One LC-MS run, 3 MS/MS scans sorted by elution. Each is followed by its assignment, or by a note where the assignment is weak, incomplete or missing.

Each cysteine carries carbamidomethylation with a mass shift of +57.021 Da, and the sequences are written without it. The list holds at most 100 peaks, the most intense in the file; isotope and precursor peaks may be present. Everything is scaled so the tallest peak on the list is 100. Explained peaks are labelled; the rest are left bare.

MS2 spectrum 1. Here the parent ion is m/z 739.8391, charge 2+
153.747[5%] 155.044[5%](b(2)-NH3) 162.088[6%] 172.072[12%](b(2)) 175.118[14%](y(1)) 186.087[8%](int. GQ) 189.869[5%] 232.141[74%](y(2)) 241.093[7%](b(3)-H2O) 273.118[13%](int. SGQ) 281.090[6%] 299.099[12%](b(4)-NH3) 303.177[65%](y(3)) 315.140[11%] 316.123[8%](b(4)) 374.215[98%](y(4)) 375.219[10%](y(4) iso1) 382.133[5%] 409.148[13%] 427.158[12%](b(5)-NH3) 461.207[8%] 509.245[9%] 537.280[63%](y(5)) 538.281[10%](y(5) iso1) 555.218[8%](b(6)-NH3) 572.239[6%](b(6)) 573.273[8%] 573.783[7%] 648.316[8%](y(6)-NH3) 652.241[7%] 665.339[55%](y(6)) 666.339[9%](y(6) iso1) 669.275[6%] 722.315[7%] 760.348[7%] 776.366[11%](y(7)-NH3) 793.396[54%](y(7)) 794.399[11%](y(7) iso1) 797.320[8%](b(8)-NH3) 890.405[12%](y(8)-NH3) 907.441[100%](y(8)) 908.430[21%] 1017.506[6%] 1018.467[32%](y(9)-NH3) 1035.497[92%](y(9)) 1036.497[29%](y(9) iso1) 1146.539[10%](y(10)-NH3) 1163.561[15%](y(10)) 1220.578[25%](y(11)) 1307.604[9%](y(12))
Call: GNSGQQNQQYAAGR
P(correct): 99%

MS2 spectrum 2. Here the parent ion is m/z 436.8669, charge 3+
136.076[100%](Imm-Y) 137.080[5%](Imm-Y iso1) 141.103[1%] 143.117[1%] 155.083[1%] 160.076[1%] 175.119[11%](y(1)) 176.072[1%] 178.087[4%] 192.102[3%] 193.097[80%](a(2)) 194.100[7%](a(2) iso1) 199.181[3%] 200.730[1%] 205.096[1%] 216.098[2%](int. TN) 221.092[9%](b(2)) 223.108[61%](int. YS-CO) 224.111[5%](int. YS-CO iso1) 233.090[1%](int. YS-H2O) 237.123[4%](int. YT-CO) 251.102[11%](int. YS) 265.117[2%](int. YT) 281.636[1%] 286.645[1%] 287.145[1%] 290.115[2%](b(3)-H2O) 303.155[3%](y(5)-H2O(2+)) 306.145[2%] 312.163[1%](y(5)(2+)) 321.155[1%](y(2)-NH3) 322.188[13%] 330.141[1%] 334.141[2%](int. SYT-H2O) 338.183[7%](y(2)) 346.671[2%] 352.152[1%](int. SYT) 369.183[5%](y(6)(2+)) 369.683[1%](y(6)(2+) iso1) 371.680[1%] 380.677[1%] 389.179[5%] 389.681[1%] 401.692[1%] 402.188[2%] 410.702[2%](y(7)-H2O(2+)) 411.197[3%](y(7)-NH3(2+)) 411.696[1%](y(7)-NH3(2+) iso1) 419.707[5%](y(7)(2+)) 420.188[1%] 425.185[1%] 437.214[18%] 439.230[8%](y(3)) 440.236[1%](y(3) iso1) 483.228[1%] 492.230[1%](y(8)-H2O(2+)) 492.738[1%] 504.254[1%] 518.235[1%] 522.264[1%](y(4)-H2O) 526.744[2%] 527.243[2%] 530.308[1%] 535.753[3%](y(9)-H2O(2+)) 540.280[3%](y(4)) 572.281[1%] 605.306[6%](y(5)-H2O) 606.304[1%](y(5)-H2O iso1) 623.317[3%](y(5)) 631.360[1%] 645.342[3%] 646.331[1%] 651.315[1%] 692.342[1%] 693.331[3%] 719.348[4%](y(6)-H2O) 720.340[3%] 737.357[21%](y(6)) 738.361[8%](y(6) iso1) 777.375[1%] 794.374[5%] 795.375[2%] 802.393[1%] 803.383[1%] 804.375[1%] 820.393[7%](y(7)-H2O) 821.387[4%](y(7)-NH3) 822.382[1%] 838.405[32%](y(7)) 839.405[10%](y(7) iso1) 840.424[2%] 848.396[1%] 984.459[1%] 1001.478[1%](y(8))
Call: GYSYTNT(-h2o)TTYR
P(correct): 50%
Alternatives: GYSYTNTT(-h2o)TYR [40%]
The peaks do not settle the modification site.

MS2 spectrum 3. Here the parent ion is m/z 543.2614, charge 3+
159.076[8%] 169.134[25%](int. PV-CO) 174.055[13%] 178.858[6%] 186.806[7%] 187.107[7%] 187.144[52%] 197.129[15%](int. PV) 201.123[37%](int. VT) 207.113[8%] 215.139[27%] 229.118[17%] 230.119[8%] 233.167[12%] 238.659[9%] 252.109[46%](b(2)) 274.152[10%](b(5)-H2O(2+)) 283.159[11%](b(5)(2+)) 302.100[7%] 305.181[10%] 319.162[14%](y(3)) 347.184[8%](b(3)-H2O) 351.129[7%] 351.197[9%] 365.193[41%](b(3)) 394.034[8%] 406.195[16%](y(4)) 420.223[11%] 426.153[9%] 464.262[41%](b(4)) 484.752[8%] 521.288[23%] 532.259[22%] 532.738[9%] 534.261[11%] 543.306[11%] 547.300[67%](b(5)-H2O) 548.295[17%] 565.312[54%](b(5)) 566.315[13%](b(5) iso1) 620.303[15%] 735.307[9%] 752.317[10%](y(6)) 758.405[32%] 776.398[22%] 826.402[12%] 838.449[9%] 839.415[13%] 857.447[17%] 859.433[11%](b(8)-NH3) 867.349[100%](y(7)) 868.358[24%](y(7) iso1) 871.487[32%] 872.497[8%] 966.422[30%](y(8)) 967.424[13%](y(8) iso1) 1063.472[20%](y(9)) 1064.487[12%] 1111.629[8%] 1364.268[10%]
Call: HNIVTPVDW(diox)QSGDK
P(correct): 90%

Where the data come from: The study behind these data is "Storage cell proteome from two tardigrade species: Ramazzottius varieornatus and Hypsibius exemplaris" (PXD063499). The study covers Ramazzottius varieornatus and Hypsibius exemplaris. Protein cleavage by trypsin. The measurements used Orbitrap Exploris 480 as the mass spectrometer and HCD for fragmentation.